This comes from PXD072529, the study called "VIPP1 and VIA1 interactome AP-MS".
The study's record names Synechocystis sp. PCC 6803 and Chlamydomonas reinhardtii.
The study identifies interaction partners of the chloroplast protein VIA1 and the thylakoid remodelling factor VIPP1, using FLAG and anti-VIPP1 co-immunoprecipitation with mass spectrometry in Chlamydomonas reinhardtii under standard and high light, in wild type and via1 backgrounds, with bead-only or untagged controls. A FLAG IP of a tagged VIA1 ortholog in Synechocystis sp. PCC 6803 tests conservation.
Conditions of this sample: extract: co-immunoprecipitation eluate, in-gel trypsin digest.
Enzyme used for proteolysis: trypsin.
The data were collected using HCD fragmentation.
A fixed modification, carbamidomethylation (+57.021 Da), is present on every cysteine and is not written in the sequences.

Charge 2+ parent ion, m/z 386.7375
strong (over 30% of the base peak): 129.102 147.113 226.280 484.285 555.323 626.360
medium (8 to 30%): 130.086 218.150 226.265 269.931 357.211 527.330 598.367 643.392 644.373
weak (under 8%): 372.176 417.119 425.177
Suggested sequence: RVVEAAK
Confidence: 50%
Other possibilities: RIDVAAK (15%)
Matched peaks (best match): 147.113 (y1) | 218.150 (y2) | 484.285 (b4) | 555.323 (b5) | 626.360 (b6) | 129.102 (y1-H2O) | 130.086 (y1-NH3) | 527.330 (a5) | 598.367 (a6)